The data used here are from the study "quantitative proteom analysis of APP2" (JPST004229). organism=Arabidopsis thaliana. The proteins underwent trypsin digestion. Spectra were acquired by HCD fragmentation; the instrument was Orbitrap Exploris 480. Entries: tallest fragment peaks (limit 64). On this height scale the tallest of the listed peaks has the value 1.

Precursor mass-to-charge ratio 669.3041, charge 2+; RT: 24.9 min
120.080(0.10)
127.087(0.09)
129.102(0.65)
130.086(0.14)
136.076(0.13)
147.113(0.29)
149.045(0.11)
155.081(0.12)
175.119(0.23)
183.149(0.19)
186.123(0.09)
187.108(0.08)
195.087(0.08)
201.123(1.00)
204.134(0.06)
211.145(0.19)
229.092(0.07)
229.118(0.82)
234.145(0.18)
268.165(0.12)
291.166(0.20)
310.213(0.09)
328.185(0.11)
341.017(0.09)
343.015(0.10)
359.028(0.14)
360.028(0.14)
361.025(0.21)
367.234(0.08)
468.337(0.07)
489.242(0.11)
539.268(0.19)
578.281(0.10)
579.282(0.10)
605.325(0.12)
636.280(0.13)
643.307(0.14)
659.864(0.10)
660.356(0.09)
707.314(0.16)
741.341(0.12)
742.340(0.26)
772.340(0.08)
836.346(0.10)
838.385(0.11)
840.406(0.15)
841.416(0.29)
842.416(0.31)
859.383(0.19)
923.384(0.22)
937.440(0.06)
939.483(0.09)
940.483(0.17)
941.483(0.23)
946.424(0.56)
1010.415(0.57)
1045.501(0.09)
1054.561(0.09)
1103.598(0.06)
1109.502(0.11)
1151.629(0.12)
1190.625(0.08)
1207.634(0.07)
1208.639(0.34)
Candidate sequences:
  DLVSSEAM(ox)ANER | 99%
Calculated monoisotopic mass: 1336.5929 Da
Mass error: +0.6 ppm
Matched intensity: 35%
Bonds covered: 8 of 11
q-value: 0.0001
From protein: Elongation factor Ts, mitochondrial (EFTS, Q5XF75)
Position in protein: 294-305
Species: Arabidopsis thaliana
Measured neutral mass: 1336.594 Da
Marked peaks:
120.080(0.10) = unknown
127.087(0.09) = unknown
129.102(0.65) = unknown
130.086(0.14) = unknown
136.076(0.13) = unknown
147.113(0.29) = unknown
149.045(0.11) = unknown
155.081(0.12) = unknown
175.119(0.23) = y1
183.149(0.19) = unknown
186.123(0.09) = unknown
187.108(0.08) = unknown
195.087(0.08) = unknown
201.123(1.00) = a2
204.134(0.06) = unknown
211.145(0.19) = unknown
229.092(0.07) = unknown
229.118(0.82) = b2
234.145(0.18) = unknown
268.165(0.12) = unknown
291.166(0.20) = unknown
310.213(0.09) = unknown
328.185(0.11) = b3
341.017(0.09) = unknown
343.015(0.10) = unknown
359.028(0.14) = unknown
360.028(0.14) = unknown
361.025(0.21) = unknown
367.234(0.08) = unknown
468.337(0.07) = unknown
489.242(0.11) = y4
539.268(0.19) = unknown
578.281(0.10) = unknown
579.282(0.10) = unknown
605.325(0.12) = unknown
636.280(0.13) = y5
643.307(0.14) = unknown
659.864(0.10) = unknown
660.356(0.09) = unknown
707.314(0.16) = y6
741.341(0.12) = unknown
742.340(0.26) = unknown
772.340(0.08) = unknown
836.346(0.10) = y7
838.385(0.11) = unknown
840.406(0.15) = unknown
841.416(0.29) = unknown
842.416(0.31) = unknown
859.383(0.19) = unknown
923.384(0.22) = y8
937.440(0.06) = unknown
939.483(0.09) = unknown
940.483(0.17) = unknown
941.483(0.23) = unknown
946.424(0.56) = y9-CH4SO
1010.415(0.57) = y9
1045.501(0.09) = unknown
1054.561(0.09) = unknown
1103.598(0.06) = unknown
1109.502(0.11) = y10
1151.629(0.12) = unknown
1190.625(0.08) = unknown
1207.634(0.07) = unknown
1208.639(0.34) = unknown
Probable co-eluting peptide: KGPLVVYGTEGSK/2 at m/z 667.87, with y1 147.113, b2 186.123, y2 234.145, y3 291.166, y6 578.281, y7 741.341, y8 840.406, y9 939.483